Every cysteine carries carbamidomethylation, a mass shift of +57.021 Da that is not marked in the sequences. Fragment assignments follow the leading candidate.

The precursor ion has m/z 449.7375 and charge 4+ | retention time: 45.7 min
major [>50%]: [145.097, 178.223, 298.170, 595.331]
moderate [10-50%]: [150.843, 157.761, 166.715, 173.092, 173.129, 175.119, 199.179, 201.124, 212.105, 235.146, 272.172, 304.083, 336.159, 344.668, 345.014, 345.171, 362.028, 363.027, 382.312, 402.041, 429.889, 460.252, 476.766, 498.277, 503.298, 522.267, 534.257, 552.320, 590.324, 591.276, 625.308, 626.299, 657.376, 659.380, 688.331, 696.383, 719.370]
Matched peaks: 175.119 y1 +R | 498.277 y4 +HVS | 595.331 y5 +P | 298.170 y5 2+ | 696.383 y6 +T | 173.092 b2 +TA | 145.097 a2
Possible peptides: {"TAQEK[+114.0429]DSLITPHVSR": 0.90}
Chemical formula: C75H126N24O27
Calculated mass: 1794.9224 Da
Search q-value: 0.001
Precursor neutral mass: 1794.921 Da
Residues the ladder does not order: T1-A2, Q3-I9, H12-S14

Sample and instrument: The specimen is from Homo sapiens. Conditions of this sample: strain: HEK293T; material: cells; genotype: mysterin RING finger mutant (H4014N) overexpression; extract: K-ε-GG ubiquitin remnant peptide enrichment. The protease here was trypsin. These are HCD spectra acquired on Orbitrap Fusion Lumos.